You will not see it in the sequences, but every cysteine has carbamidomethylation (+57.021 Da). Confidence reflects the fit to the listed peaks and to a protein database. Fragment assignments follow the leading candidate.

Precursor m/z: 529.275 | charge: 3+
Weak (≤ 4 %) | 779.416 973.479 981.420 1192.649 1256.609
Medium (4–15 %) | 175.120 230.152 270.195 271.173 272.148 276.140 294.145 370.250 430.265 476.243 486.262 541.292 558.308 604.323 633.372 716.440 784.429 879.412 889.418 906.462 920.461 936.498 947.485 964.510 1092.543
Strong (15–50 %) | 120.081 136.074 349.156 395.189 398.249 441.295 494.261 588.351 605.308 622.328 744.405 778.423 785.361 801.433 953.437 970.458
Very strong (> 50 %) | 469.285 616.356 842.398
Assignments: 294.145: y(2) +M(ox)K, 395.189: y(3) +T, 494.261: y(4) +V, 622.328: y(5) +Q, 842.398: y(7) +GY, 970.458: y(8) +Q, 270.195: b(2) +RL, 398.249: b(3) +Q, 469.285: b(4) +A, 616.356: b(5) +F, 744.405: b(6) +Q, 801.433: b(7) +G, 964.510: b(8) +Y, 1092.543: b(9) +Q, 430.265: y(4)-CH4SO, 476.243: y(4)-H2O, 604.323: y(5)-H2O, 605.308: y(5)-NH3, 906.462: y(8)-CH4SO, 953.437: y(8)-NH3, 947.485: b(8)-NH3, 370.250: a(3), 936.498: a(8), 120.081: immonium F, 136.074: immonium Y
Interpretation: RLQAFQGYQVTM(ox)K
Est. probability: 0.99
Other possibilities: none found
Modifications: oxidation on M12
Share of listed intensity explained: 73%
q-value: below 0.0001
Measured neutral mass: 1584.803 Da
Order not fixed by the main ion series: R1-L2, M12-K13

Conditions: Peptides were generated by digestion with trypsin.